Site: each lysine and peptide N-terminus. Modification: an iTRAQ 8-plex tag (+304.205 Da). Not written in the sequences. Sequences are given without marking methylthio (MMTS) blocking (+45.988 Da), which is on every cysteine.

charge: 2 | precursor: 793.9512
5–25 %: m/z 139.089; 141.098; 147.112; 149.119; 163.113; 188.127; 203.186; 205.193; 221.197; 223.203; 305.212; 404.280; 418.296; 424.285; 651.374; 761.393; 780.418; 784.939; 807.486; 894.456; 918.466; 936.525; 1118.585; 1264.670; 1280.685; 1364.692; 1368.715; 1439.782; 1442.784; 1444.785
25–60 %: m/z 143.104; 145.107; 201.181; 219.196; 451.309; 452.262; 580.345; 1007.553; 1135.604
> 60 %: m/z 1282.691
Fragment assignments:
y4: 807.486
y5: 936.525
y7: 1135.604
b2: 580.345
b3: 651.374
b4: 780.418
b5: 894.456
b6: 1007.553
b7-18: 1118.585
a1: 424.285
parent-18^2+: 784.939
tag ion: 305.212
Leading candidate: FQAENLEK
Confidence in the match: 0.99
Mods: only the fixed ones
Error: -2.9 ppm
Bonds covered: 6 of 7
From protein: Putative perakine reductase (Lalb_Chr06g0168181, A0A6A5NAU9)
Precursor neutral mass: 1585.888 Da

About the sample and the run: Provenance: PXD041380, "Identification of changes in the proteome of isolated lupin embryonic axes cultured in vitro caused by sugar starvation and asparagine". Species listed for the study: Lupinus albus and Lupinus mutabilis. Sample conditions: material: embryonic axes; time: 96 h in vitro culture; medium: Heller medium. Protein digestion was performed with trypsin. MS/MS acquired on Q Exactive.